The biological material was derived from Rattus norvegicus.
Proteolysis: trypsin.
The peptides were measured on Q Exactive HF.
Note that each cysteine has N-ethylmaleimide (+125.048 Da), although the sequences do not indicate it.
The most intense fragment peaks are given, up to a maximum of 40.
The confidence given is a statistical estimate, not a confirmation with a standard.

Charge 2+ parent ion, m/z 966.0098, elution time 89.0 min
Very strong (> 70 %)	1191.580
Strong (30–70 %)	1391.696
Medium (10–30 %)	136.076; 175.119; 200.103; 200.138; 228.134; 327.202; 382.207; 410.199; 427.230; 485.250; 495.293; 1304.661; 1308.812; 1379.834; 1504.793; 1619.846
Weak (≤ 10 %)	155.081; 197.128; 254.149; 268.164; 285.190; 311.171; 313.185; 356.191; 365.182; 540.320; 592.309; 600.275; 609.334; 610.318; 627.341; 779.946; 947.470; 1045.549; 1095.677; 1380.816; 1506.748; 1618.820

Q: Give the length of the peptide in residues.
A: It contains 17 residues.

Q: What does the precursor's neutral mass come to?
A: Evaluating 2 × (m/z − 1.00728) gives 1930.005 Da.

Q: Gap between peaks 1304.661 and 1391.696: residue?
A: Subtraction gives 87.035, which matches the residue mass of serine (S) (87.032).

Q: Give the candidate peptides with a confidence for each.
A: AGALNISLPFSFIDFYR
Assignment confidence: 99%
Other contenders: none

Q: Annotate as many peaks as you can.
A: 1191.580 -> y9; 1391.696 -> y11; 485.250 -> y3; 228.134 -> LN internal; 410.199 -> b5-NH3; 1304.661 -> y10; 200.103 -> b3; 175.119 -> y1; 136.076 -> Imm-Y; 200.138 -> LN-CO internal; 427.230 -> b5; 1504.793 -> y12; 1618.820 -> y13; 285.190 -> a4; 540.320 -> b6; 610.318 -> b7-NH3; 313.185 -> b4; 592.309 -> PFSFI internal; 609.334 -> b7-H2O; 947.470 -> y7; 356.191 -> GALN internal; 627.341 -> b7; 600.275 -> y4

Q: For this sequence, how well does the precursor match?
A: The calculated m/z equals 966.0067; accordingly, the error equals +3.2 ppm.

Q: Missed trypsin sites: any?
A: No missed sites.

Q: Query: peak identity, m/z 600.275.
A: m/z 600.275, ion y4, the last 4 residues (DFYR), charge 1+.

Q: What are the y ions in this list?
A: y1, y3, y4, y7, y9, y10, y11, y12 and y13.